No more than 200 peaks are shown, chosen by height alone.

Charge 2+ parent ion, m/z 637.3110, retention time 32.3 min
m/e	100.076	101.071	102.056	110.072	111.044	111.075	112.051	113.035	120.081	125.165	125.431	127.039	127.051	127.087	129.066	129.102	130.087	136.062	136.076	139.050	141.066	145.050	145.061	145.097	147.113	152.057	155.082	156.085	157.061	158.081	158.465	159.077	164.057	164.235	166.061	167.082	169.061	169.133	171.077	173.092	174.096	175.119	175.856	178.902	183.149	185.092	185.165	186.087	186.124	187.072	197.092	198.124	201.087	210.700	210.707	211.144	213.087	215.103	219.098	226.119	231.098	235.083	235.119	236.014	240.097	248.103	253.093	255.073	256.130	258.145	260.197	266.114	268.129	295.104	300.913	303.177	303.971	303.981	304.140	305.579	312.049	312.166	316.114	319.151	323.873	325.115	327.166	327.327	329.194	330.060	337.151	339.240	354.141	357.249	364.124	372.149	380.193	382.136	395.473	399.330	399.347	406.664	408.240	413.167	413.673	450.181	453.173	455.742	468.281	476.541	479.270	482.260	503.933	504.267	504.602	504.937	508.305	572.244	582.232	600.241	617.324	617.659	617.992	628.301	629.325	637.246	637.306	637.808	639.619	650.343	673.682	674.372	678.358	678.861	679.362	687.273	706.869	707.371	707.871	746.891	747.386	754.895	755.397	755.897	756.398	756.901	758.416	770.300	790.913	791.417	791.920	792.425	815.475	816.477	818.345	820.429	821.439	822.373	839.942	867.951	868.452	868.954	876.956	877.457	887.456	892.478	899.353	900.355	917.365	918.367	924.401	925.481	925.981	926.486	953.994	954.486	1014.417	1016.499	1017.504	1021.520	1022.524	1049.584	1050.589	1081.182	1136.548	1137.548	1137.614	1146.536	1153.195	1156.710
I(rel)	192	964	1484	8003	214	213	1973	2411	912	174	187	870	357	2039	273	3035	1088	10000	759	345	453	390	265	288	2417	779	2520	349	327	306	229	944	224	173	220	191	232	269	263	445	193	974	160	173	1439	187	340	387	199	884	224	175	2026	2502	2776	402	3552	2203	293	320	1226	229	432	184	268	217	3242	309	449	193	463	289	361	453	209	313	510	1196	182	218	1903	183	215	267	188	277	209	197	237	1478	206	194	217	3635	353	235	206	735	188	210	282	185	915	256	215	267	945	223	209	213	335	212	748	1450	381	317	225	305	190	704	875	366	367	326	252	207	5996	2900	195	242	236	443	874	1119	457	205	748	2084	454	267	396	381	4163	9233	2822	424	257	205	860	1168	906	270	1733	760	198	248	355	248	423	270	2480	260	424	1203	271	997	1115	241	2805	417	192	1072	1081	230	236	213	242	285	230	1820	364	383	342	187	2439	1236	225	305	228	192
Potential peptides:
1) HDEAFSTEPLK (99%)
PTMs: none; Precursor mass error: +6.9 ppm; Intensity explained: 31%; Backbone bonds with an ion: 9 of 10
Peak labels:
imm. H 110.072
precursor²⁺ 637.306
y3 357.249
b2 253.093
y1-H2O 129.102
precursor²⁺ iso1 637.808
b8 917.365
y10 1136.548
y1 147.113
y9 1021.520
imm. E 102.056
y10 iso1 1137.548
b8-H2O 899.353
y1-NH3 130.087
y8 892.478
b4 453.173
imm. F 120.081
b3 382.136
b5 600.241
y2 260.197
y6 674.372
b8 iso1 918.367
y9 iso1 1022.524
y7 821.439
b3-H2O 364.124
precursor-H2O²⁺ 628.301
a5 572.244
b8-H2O²⁺ 450.181
b9 1014.417
b8-H2O iso1 900.355
b2-H2O 235.083
a3 354.141
int(DEA) 316.114
imm. H iso1 111.075
y4-H2O 468.281
b6 687.273
y3-H2O 339.240
b5-H2O 582.232

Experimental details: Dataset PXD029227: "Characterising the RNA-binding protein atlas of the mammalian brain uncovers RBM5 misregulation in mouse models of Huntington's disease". The specimen is from Mus musculus. Conditions of this sample: material: brain hemisphere dissociated cells; genotype: wild type (R6/2 littermate); treatment: not cross-linked; extract: oligo(dT) pull-down of RNA-bound peptides; method: Q Exactive HF, C18 nanoLC, DDA. Proteolytic enzyme: trypsin. The technique used to fragment the peptides was HCD.